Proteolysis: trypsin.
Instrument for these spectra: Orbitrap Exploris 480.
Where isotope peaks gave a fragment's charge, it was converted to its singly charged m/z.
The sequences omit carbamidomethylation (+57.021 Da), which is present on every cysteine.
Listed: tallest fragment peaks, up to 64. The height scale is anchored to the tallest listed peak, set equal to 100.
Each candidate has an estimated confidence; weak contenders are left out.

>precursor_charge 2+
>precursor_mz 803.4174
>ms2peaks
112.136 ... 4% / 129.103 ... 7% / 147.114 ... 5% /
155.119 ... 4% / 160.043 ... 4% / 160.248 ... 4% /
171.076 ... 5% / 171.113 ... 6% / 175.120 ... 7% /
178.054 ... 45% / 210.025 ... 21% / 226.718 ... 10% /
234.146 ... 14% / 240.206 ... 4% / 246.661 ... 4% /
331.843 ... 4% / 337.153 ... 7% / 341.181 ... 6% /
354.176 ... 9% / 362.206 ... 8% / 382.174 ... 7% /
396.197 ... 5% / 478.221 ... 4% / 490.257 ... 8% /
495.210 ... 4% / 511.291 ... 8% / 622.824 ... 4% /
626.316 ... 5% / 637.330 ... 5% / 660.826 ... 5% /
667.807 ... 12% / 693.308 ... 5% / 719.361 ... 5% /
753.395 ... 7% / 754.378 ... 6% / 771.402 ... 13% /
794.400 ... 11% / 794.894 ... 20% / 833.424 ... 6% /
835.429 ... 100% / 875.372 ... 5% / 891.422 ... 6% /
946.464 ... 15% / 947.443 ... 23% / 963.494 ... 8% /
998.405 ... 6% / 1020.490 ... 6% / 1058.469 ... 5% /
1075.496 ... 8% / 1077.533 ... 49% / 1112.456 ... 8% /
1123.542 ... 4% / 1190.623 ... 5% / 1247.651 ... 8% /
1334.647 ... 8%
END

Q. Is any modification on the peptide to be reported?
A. No modifications to list.

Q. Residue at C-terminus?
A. Lysine (K)

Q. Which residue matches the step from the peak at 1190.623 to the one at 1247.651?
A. A gap of 57.028 fits glycine (G), residue mass 57.021.

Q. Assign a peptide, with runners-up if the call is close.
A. LGTSGLNQPTFQQSK
Estimated probability: 99%

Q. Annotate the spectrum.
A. 129.103 = y1-H2O, 147.114 = y1, 171.113 = b2, 234.146 = y2, 341.181 = b4-H2O, 362.206 = y3, 490.257 = y4, 511.291 = b6-H2O, 626.316 = b7-NH3, 637.330 = y5, 753.395 = b8-H2O, 754.378 = b8-NH3, 771.402 = b8, 794.400 = precursor-H2O++, 794.894 = precursor-NH3++, 835.429 = y7, 946.464 = y8-NH3, 963.494 = y8, 1077.533 = y9, 1190.623 = y10, 1247.651 = y11

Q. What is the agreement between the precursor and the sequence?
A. Calculation gives m/z 803.4152, hence an error of +2.7 ppm.

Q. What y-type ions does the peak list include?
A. y1, y2, y3, y4, y5, y7, y8, y9, y10 and y11.